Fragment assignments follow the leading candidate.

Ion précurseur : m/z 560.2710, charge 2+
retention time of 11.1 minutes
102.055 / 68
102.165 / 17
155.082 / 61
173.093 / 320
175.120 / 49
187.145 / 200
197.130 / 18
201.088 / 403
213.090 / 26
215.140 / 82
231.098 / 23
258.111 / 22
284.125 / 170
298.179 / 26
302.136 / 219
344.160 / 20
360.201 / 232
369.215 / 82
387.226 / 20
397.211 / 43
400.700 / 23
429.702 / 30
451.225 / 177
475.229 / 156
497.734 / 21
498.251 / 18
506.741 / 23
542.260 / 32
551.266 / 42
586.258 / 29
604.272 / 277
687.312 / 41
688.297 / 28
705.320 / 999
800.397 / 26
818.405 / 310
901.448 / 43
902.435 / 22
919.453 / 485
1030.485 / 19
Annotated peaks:
102.055,E immonium
173.093,a2
175.120,y1
187.145,internal TL-CO
197.130,internal TL-H2O
201.088,b2
213.090,internal ET-H2O
215.140,internal TL
231.098,internal ET
284.125,b3-H2O
302.136,b3
344.160,y6-H2O(2+)
360.201,y3
397.211,b4-H2O
400.700,y7-H2O(2+)
451.225,y8-H2O(2+)
475.229,y4
551.266,precursor-H2O(2+)
586.258,y5-H2O
604.272,y5
687.312,y6-H2O
688.297,y6-NH3
705.320,y6
800.397,y7-H2O
818.405,y7
901.448,y8-H2O
919.453,y8
1030.485,y9-H2O
Candidates:
- AETLTEDGQR, very strong, 99%
Molecular formula: C44H74N14O20; Calculated monoisotopic mass: 1118.5204 Da; Mass error: +6.3 ppm; Matched intensity: 92%; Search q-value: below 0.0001; Protein: YfdX protein (C3Y92_06060, A0A4P6HNT1); Protein positions: 218-227; Precursor neutral mass: 1118.527 Da

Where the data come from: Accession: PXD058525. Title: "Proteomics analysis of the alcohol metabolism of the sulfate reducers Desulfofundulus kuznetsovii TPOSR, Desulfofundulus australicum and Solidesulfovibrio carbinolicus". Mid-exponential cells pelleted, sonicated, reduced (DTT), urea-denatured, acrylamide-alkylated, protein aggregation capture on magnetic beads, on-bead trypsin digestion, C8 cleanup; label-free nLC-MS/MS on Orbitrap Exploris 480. Experimental condition: material: cells; genotype: wild type; treatment: electron donor: methanol; dose: 20 mM; medium: sulfate basal medium with cobalt and vitamin B12; time: mid-exponential phase. The digest was prepared with trypsin. Which instrument and fragmentation? Orbitrap Exploris 480 and HCD.